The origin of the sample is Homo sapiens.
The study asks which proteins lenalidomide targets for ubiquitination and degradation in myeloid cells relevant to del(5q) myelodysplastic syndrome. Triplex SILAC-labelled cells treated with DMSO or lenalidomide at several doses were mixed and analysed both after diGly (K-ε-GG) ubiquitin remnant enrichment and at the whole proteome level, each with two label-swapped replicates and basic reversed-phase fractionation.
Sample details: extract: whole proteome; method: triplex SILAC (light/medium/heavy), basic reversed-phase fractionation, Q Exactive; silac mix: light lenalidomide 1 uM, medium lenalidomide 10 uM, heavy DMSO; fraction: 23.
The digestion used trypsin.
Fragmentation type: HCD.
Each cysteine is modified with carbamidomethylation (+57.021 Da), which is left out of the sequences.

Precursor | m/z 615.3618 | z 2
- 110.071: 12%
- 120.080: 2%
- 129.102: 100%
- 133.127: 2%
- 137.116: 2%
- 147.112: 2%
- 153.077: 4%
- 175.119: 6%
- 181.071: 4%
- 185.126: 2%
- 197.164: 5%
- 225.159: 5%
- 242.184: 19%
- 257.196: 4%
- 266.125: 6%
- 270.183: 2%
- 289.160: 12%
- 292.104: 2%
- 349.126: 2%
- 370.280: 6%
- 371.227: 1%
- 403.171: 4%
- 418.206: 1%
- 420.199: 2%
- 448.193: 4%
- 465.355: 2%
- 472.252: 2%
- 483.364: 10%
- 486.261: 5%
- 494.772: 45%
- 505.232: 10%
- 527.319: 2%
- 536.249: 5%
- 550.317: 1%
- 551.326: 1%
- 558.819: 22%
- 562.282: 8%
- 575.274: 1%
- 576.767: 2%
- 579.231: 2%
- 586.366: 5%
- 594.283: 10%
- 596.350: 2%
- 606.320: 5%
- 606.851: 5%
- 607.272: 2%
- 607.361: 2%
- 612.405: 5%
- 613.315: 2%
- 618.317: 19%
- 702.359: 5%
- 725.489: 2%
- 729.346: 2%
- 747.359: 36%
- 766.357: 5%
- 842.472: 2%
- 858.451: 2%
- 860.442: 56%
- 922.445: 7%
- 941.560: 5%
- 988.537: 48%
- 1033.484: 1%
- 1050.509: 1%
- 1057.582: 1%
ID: LKKLELSENR
Match confidence: 0.99
Modified residues: none
Calculated mass: 1228.7139 Da
Mass error: -4.0 ppm
Source protein: Acidic leucine-rich nuclear phosphoprotein 32 family member B (ANP32B, Q92688)
Position in protein: 66-75
Species: Homo sapiens
Measured neutral mass: 1228.709 Da
Residues the ladder does not order: none
Matched peaks: 860.442 is y7; 988.537 is y8; 494.772 is y8++; 747.359 is y6; 558.819 is y9++; 618.317 is y5; 242.184 is b2; 289.160 is y2; 505.232 is y4; 483.364 is b4; 370.280 is b3; 175.119 is y1; 606.851 is precursor-NH3++; 612.405 is b5; 941.560 is b8; 486.261 is y8-NH3++; 225.159 is b2-NH3; 257.196 is internal-KK; 725.489 is b6; 465.355 is b4-H2O; 729.346 is y6-H2O; 371.227 is internal-KLE; 418.206 is y3